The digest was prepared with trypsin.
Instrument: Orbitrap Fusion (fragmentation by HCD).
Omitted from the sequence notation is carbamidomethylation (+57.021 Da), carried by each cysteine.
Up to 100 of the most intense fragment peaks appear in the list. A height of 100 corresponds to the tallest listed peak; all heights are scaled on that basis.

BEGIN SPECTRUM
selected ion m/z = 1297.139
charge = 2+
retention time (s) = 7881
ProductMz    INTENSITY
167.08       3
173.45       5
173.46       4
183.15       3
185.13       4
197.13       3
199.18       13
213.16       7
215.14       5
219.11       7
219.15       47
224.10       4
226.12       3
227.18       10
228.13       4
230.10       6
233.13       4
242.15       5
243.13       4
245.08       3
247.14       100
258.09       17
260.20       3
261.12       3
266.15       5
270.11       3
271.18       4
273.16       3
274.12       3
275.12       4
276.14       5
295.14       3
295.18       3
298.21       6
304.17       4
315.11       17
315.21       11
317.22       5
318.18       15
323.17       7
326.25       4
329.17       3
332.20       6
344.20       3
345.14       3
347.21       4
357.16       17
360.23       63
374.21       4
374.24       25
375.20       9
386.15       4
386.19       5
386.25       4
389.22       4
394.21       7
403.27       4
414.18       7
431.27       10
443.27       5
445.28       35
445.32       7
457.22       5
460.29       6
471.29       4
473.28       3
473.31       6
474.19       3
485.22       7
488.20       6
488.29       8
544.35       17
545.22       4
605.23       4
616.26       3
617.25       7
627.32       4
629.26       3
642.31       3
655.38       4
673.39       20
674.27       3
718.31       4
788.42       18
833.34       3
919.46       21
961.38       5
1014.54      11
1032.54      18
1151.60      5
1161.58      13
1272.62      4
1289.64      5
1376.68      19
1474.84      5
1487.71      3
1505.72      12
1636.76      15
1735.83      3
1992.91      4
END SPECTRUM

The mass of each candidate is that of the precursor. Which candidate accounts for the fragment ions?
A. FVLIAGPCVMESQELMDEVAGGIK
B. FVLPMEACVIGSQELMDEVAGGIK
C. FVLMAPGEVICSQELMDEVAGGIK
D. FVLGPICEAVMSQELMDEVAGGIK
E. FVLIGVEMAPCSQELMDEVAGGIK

Pick A, FVLIAGPCVMESQELMDEVAGGIK.

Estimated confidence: near certain, 99%
Identified fragments:
b2: 247.14
b3: 360.23
a2: 219.15
y5: 445.28
y4: 374.24
y9: 919.46
y7: 673.39
y13: 1376.68
y10: 1032.54
y8: 788.42
internal-PC: 258.09
internal-GPC: 315.11
b5: 544.35
internal-PCV: 357.16
y15: 1636.76
internal-LI-CO: 199.18
y11: 1161.58
y14: 1505.72
internal-LI: 227.18
internal-GPCV: 414.18
a4: 445.32
internal-VL: 213.16
internal-LIA: 298.21
internal-PCVM: 488.20
b4: 473.31
internal-PC-CO: 230.10
y3: 317.22
y12: 1289.64
internal-EL-CO: 215.14
internal-IAG: 242.15
y12-NH3: 1272.62
internal-VLI: 326.25
internal-AGPC: 386.15
internal-EL: 243.13
y7-H2O: 655.38
y18: 1992.91
internal-IA: 185.13
internal-VAG: 228.13
y2: 260.20
y16: 1735.83
internal-DE: 245.08
internal-ESQ: 345.14
internal-ESQE: 474.19
internal-AGP: 226.12
y14-H2O: 1487.71